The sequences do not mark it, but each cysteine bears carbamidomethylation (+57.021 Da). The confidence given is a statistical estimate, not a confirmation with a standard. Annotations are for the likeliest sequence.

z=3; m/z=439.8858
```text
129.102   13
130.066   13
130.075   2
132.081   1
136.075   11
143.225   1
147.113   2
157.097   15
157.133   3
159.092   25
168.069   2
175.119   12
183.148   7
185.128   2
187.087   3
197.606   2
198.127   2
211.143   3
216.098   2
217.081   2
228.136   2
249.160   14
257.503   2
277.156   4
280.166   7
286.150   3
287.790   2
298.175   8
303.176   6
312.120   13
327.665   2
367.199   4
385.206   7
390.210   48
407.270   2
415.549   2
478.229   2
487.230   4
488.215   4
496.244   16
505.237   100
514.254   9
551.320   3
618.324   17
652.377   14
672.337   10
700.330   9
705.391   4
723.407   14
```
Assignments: 175.119 [y1], 303.176 [y2], 390.210 [y3], 505.237 [y4], 618.324 [y5], 298.175 [b3], 385.206 [b4], 514.254 [b5], 700.330 [b6], 286.150 [y2-17], 487.230 [y4-18], 488.215 [y4-17], 280.166 [b3-18], 367.199 [b4-18], 496.244 [b5-18], 157.097 [a2], 672.337 [a6], 183.148 [int. PI-28], 211.143 [int. PI], 216.098 [int. SQ], 217.081 [int. SE], 159.092 [immonium W]
Candidates:
  SPISEWLDSQR: 99%
Chemical formula: C57H88N16O20; Calculated monoisotopic mass: 1316.6361 Da; Precursor error: -0.4 ppm; Backbone bonds with an ion: 8 of 10; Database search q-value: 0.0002; Protein: Cysteine--tRNA ligase, cytoplasmic (LOC113508287, A0A7E5X3M7); Position in protein: 183-193; Taxon: Trichoplusia ni; Neutral mass: 1316.636 Da; Order not fixed by the main ion series: S1-I3

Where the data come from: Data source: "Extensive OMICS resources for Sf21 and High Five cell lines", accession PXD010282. Organisms in this study: Spodoptera frugiperda and Trichoplusia ni. Sample details: strain: High Five; material: cells; extract: tryptic peptides, high pH reversed-phase prefractionated; method: MaxQuant Andromeda peak list, HCD FTMS. Cleaved with trypsin. Fragment m/z values are singly charged equivalents where a charge could be assigned, and as recorded otherwise.